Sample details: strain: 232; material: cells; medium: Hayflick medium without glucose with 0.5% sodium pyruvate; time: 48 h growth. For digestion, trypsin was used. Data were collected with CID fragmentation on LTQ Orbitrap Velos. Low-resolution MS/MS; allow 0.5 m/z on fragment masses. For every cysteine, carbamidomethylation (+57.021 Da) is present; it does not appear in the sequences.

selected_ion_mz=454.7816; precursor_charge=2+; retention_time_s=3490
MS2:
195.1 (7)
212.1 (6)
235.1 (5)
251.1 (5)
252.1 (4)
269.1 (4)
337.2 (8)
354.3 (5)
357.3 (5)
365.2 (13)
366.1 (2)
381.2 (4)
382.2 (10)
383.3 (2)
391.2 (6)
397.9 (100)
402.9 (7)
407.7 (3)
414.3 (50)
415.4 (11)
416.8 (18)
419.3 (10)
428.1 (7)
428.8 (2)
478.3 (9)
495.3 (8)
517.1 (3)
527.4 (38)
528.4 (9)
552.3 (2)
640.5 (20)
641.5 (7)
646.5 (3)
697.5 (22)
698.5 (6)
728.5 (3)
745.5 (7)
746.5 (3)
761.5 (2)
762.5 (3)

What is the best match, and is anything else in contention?
NPGLIGPLK 99%

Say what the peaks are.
{"b2-NH3": 195.1, "b2": 212.1, "b3-H2O": 251.1, "b3": 269.1, "y3": 357.3, "b4-NH3": 365.2, "b4-NH3 isotope": 366.1, "b4": 382.2, "b4 isotope": 383.3, "y8++": 397.9, "y4": 414.3, "y4 isotope": 415.4, "b5-NH3": 478.3, "b5": 495.3, "y5": 527.4, "y5 isotope": 528.4, "b6": 552.3, "y6": 640.5, "y6 isotope": 641.5, "y7": 697.5, "y7 isotope": 698.5, "b8-NH3": 745.5, "b8-NH3 isotope": 746.5, "b8": 762.5}

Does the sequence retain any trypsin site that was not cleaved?
There are none.

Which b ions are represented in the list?
b2, b3, b4, b5, b6 and b8.

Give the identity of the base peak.
m/z 397.9 is assigned as y8++, that is, the last 8 residues (PGLIGPLK), charge 2+.